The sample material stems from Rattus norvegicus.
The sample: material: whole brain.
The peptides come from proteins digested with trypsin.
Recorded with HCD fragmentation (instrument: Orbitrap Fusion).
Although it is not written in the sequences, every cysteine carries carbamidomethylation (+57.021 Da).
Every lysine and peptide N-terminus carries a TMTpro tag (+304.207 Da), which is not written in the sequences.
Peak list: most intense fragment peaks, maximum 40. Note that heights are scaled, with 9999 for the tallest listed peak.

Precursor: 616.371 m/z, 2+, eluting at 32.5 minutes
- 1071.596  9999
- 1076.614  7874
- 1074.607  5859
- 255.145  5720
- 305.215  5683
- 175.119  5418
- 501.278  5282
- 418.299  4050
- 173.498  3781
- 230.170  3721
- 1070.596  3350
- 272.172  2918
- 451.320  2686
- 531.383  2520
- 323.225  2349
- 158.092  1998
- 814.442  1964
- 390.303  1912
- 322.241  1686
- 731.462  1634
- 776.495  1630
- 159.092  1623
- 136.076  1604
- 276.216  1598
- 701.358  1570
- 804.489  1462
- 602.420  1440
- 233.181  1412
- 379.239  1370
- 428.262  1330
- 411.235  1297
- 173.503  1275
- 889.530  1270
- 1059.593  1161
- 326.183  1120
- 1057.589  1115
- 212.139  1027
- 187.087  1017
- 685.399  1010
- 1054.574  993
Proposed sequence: LIAEGTAPR, secure
Modified residues: only the fixed ones
Molecular formula: C48[13C]7H95N13[15N]2O16
Explained intensity: 42%
Cleavages seen: 7 of 8
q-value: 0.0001
Observed mass: 1230.727 Da
Interpreted peaks: y1-NH3 (158.092) | y1 (175.119) | y2-NH3 (255.145) | y2 (272.172) | cleaved tag (305.215) | y3-NH3 (326.183) | a1 (390.303) | b1 (418.299) | y5 (501.278) | b2 (531.383) | b3 (602.420) | y7 (701.358) | b4 (731.462) | y8 (814.442) | b6 (889.530)